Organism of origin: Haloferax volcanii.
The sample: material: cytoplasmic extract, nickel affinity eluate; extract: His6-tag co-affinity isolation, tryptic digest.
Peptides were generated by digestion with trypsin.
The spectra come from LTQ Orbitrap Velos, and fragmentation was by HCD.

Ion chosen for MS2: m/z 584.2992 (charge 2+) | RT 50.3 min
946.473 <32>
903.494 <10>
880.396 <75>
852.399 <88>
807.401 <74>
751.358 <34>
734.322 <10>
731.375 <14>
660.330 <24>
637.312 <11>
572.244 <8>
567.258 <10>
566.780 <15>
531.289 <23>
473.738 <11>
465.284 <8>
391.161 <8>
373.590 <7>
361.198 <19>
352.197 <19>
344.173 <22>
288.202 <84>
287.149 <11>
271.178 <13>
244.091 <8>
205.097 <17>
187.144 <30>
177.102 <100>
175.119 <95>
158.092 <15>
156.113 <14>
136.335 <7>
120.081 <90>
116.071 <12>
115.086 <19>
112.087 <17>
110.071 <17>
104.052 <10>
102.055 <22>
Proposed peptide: GFRFENEIR
ID confidence: secure, 99%
Modifications: none; Precursor mass error: +0.5 ppm; Intensity explained: 81%; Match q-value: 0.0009; Cleavage: one end was not made by the enzyme; Order not fixed by the main ion series: G1-F2
Fragment annotation:
946.473 <32> y(7)-NH3
903.494 <10> n/a
880.396 <75> b(7)
852.399 <88> a(7)
807.401 <74> y(6)
751.358 <34> b(6)
734.322 <10> b(6)-NH3
731.375 <14> n/a
660.330 <24> y(5)
637.312 <11> b(5)
572.244 <8> n/a
567.258 <10> n/a
566.780 <15> n/a
531.289 <23> y(4)
473.738 <11> y(7)-NH3(2+)
465.284 <8> n/a
391.161 <8> FEN internal
373.590 <7> n/a
361.198 <19> b(3)
352.197 <19> n/a
344.173 <22> b(3)-NH3
288.202 <84> y(2)
287.149 <11> n/a
271.178 <13> y(2)-NH3
244.091 <8> EN internal
205.097 <17> b(2)
187.144 <30> n/a
177.102 <100> a(2)
175.119 <95> y(1)
158.092 <15> y(1)-NH3
156.113 <14> n/a
136.335 <7> n/a
120.081 <90> immonium F
116.071 <12> n/a
115.086 <19> n/a
112.087 <17> immonium R-NH3
110.071 <17> n/a
104.052 <10> n/a
102.055 <22> immonium E